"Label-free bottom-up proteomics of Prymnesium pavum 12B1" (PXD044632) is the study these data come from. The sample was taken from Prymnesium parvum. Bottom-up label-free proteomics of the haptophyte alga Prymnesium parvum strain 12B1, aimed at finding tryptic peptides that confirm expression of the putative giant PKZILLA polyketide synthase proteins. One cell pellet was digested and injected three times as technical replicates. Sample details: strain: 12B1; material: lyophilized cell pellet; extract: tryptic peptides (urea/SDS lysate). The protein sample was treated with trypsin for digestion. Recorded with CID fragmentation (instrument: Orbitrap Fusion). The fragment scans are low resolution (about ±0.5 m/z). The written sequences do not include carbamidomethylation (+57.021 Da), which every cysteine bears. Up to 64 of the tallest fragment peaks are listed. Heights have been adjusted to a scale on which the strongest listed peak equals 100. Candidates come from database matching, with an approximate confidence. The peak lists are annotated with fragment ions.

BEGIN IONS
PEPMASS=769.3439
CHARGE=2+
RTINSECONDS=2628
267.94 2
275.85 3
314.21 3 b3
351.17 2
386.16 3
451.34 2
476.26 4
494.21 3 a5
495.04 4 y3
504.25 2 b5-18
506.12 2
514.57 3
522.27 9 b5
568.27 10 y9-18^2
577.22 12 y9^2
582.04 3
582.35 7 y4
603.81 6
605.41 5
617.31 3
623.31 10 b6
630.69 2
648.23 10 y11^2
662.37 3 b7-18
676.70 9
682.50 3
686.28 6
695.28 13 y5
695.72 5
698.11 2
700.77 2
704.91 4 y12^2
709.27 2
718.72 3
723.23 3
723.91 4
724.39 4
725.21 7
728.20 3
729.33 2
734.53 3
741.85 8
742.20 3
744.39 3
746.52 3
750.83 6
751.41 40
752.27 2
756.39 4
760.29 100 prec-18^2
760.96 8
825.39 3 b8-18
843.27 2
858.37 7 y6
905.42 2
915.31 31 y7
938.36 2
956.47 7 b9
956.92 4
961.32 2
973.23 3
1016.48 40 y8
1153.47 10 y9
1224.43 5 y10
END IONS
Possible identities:
- ELAAHTGYLSCCR (99%)
Modified residues: only the fixed ones
Molecular formula: C63H100N20O21S2
Calculated monoisotopic mass: 1536.6813 Da
Error: -5.3 ppm
Intensity explained: 60%
Observed mass: 1536.673 Da
Residues the ladder does not order: C11-R13